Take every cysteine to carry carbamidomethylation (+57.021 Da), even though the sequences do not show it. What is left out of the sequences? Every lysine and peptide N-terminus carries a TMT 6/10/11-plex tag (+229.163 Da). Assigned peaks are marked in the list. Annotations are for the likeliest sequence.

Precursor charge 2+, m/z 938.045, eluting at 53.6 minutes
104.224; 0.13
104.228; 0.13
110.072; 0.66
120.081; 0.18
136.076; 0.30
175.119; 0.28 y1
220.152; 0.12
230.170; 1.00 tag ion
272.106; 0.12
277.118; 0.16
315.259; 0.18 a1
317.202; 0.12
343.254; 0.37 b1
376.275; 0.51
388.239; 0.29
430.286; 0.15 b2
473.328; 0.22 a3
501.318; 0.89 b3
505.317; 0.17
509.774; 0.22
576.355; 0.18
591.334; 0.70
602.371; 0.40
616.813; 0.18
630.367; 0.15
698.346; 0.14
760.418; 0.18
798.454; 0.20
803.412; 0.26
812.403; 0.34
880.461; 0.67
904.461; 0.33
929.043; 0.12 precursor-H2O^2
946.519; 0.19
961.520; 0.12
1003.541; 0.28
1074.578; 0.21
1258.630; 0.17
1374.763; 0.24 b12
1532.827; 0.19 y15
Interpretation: ISASSTSLAVLN[Deamidated]NLVR
Confidence in the match: possible
Other contenders: ISASSTSLAVLNN[Deamidated]LVR - unlikely
Too few site-determining ions to place the modification firmly.

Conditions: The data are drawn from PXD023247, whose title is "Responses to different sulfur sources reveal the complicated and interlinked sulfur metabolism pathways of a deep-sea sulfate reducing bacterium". The analysed material came from Oceanidesulfovibrio marinus. The sample: run type: fraction series; strain: CS1; material: cells. The digestion used trypsin. Run on Q Exactive Plus, fragmented with HCD.